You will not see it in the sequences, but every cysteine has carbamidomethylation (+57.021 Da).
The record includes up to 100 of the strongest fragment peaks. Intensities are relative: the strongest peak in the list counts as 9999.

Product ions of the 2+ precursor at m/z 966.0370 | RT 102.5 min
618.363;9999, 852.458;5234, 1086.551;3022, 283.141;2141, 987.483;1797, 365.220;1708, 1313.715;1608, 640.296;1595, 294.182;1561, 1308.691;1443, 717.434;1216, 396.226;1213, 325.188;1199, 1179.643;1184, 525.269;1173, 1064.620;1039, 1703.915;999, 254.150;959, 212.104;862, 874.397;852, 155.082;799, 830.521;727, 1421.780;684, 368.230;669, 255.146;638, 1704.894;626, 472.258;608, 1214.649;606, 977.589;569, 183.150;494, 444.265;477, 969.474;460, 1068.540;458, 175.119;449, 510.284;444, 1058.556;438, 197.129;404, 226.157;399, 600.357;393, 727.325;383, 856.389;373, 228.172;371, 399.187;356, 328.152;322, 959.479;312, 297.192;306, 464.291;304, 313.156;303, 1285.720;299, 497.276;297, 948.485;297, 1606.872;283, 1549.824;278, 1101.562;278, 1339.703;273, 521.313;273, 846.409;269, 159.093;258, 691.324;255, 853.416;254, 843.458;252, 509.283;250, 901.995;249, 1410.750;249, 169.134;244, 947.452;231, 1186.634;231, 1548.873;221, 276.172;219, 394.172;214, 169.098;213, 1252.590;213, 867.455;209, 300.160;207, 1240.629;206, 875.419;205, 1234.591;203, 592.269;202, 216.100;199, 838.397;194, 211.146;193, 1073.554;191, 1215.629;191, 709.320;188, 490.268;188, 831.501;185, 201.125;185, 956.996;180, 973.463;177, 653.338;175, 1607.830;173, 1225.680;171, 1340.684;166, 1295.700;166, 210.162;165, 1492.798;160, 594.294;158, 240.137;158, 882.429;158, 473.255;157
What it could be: {"KVPGGALEDSFLVPGVAFK": 0.99}
Formula: C91H143N21O25
Calculated monoisotopic mass: 1930.0564 Da
Precursor error: +1.6 ppm
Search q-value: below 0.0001
Protein match: T-complex protein 1 subunit eta (A0A8R2APR7)
Location: 199-217
Precursor neutral mass: 1930.059 Da
Stretches of unproven order: F18-K19
Ion assignments: 294.182 is y2 | 365.220 is y3 | 464.291 is y4 | 521.313 is y5 | 618.363 is y6 | 717.434 is y7 | 830.521 is y8 | 977.589 is y9 | 1064.620 is y10 | 1179.643 is y11 | 1308.691 is y12 | 1421.780 is y13 | 1492.798 is y14 | 1549.824 is y15 | 1606.872 is y16 | 1703.915 is y17 | 852.458 is y17²⁺ | 901.995 is y18²⁺ | 228.172 is b2 | 867.455 is b9 | 1101.562 is b11 | 1214.649 is b12 | 1313.715 is b13 | 276.172 is y2-H2O | 843.458 is y17-H2O²⁺ | 210.162 is b2-H2O | 211.146 is b2-NH3 | 1295.700 is b13-H2O | 1285.720 is a13 | 155.082 is internal-PG | 169.134 is internal-VP-CO | 197.129 is internal-VP | 212.104 is internal-PGG | 254.150 is internal-VPG | 283.141 is internal-PGGA | 325.188 is internal-PGVA | 396.226 is internal-PGGAL | 472.258 is internal-PGVAF | 525.269 is internal-PGGALE

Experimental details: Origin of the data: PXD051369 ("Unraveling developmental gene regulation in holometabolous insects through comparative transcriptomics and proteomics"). Sample species: Bombyx mori. Sample conditions: material: whole animal; time: pupa, day 3 post-pupation; stage: pupa. Protease: trypsin. Data were collected with HCD fragmentation on Orbitrap Exploris 480.